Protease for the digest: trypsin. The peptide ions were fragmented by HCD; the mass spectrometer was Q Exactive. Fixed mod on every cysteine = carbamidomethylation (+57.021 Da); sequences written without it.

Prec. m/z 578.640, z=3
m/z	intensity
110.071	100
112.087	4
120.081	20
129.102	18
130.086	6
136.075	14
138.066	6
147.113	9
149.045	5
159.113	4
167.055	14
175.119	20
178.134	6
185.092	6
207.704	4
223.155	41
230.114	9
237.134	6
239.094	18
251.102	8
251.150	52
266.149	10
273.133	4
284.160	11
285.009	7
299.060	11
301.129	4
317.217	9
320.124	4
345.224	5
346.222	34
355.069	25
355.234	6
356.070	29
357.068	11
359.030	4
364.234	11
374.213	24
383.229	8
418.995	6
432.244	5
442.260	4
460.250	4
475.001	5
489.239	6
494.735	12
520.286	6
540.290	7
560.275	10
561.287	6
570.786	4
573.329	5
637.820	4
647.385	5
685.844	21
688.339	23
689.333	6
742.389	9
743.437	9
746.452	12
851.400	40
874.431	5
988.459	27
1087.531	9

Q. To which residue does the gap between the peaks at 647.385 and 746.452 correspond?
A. The distance between the peaks is 99.067, which fits the residue mass of valine (V), 99.068.

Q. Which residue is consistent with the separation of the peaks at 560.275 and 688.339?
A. Spacing 128.064 -> glutamine (Q), residue mass 128.059.

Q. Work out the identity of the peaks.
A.
| m/z | ion |
|---|---|
| 175.119 | y1 |
| 374.213 | y3 |
| 489.239 | y4 |
| 560.275 | y5 |
| 688.339 | y6 |
| 851.400 | y7 |
| 988.459 | y8 |
| 494.735 | y8++ |
| 1087.531 | y9 |
| 685.844 | y12++ |
| 742.389 | y13++ |
| 251.150 | b2 |
| 364.234 | b3 |
| 647.385 | b6 |
| 746.452 | b7 |
| 442.260 | b8++ |
| 346.222 | b3-H2O |
| 223.155 | a2 |
| 185.092 | int. PS |
| 237.134 | int. VH |
| 266.149 | int. PSV-H2O |
| 273.133 | int. HY-CO |
| 284.160 | int. PSV |
| 301.129 | int. HY |
| 383.229 | int. PSVV |
| 520.286 | int. PSVVH |
| 110.071 | imm H |
| 112.087 | imm R-NH3 |
| 136.075 | imm Y |

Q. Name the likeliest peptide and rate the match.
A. HLLPSVVHYQADAQR
How sure: 0.99

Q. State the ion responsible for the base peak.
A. Peak at m/z 110.071, assigned imm H: the immonium ion of histidine.

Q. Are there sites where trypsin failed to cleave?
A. Missed sites: 0.

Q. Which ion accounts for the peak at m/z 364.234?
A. At m/z 364.234: b3, corresponding to the first 3 residues (HLL), charge 1+.